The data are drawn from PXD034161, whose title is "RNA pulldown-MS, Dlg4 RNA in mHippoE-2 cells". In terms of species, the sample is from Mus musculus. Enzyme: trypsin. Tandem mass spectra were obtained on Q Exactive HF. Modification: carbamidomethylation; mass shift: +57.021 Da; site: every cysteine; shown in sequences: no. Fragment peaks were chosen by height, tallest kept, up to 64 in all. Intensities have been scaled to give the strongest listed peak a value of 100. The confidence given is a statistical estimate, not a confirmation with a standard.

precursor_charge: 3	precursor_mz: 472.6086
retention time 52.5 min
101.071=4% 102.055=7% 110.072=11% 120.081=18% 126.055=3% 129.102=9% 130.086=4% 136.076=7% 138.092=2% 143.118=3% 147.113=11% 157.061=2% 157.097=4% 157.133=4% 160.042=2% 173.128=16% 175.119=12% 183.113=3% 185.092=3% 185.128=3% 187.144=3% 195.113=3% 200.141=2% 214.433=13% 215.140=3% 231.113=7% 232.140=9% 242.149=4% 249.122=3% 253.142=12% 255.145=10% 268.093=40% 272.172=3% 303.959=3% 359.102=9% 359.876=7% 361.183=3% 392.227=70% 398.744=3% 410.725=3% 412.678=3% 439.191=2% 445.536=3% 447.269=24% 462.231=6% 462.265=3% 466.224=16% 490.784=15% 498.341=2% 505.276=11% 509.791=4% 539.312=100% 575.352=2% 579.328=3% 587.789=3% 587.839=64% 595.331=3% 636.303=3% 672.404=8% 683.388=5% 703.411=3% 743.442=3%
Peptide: AGLPPSPALPRPSR (0.90)
Calculated monoisotopic mass: 1414.8045 Da
Matched intensity: 50%
Protein match: Synaptopodin (Synpo, Q8CC35)
Location: 849-862
Taxon: Mus musculus
Observed mass: 1414.804 Da
Order taken from the database: A1-L3, A8-S13
Peak identities:
101.071=4% [a2] 102.055=7% [?] 110.072=11% [?] 120.081=18% [?] 126.055=3% [?] 129.102=9% [?] 130.086=4% [?] 136.076=7% [?] 138.092=2% [?] 143.118=3% [?] 147.113=11% [?] 157.061=2% [?] 157.097=4% [?] 157.133=4% [?] 160.042=2% [?] 173.128=16% [?] 175.119=12% [y1] 183.113=3% [?] 185.092=3% [?] 185.128=3% [?] 187.144=3% [?] 195.113=3% [?] 200.141=2% [?] 214.433=13% [?] 215.140=3% [?] 231.113=7% [?] 232.140=9% [?] 242.149=4% [b3] 249.122=3% [?] 253.142=12% [?] 255.145=10% [?] 268.093=40% [?] 272.172=3% [?] 303.959=3% [?] 359.102=9% [?] 359.876=7% [?] 361.183=3% [?] 392.227=70% [y11³⁺] 398.744=3% [y7²⁺] 410.725=3% [?] 412.678=3% [?] 439.191=2% [?] 445.536=3% [?] 447.269=24% [y8²⁺] 462.231=6% [?] 462.265=3% [?] 466.224=16% [?] 490.784=15% [y9²⁺] 498.341=2% [?] 505.276=11% [b6-H2O] 509.791=4% [?] 539.312=100% [y10²⁺] 575.352=2% [?] 579.328=3% [y11-NH3²⁺] 587.789=3% [?] 587.839=64% [y11²⁺] 595.331=3% [y5-NH3] 636.303=3% [?] 672.404=8% [?] 683.388=5% [?] 703.411=3% [?] 743.442=3% [?]